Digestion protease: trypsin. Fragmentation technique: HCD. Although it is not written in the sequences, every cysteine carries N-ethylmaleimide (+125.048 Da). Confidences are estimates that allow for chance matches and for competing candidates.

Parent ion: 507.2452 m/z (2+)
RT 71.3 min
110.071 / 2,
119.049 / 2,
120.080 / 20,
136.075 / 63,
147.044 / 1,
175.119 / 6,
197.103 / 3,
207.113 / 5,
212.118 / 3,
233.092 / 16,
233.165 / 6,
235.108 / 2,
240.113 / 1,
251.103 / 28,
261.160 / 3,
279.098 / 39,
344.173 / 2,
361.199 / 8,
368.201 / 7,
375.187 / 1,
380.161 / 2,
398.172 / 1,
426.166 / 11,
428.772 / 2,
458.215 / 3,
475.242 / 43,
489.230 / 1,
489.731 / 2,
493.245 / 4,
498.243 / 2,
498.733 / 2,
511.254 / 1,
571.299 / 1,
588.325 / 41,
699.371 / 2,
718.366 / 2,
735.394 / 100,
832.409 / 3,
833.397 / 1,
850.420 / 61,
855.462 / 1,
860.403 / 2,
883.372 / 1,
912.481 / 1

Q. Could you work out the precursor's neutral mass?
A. 1012.476 Da, the result of (m/z minus 1.00728) times 2.

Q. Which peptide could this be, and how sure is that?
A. YDFLNWR - 99%

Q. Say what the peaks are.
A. 175.119 [y1] | 361.199 [y2] | 475.242 [y3] | 588.325 [y4] | 735.394 [y5] | 368.201 [y5^2+] | 850.420 [y6] | 279.098 [b2] | 426.166 [b3] | 344.173 [y2-NH3] | 458.215 [y3-NH3] | 571.299 [y4-NH3] | 718.366 [y5-NH3] | 832.409 [y6-H2O] | 833.397 [y6-NH3] | 251.103 [a2] | 398.172 [a3] | 498.243 [precursor-H2O^2+] | 498.733 [precursor-NH3^2+] | 233.165 [int FL-CO] | 261.160 [int FL] | 120.080 [imm F] | 136.075 [imm Y]

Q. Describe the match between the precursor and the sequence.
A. The calculated m/z comes out at 507.2456, for an error of -0.8 ppm.

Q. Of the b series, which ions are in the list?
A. b2 and b3.

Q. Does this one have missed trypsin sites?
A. Missed cleavages: none.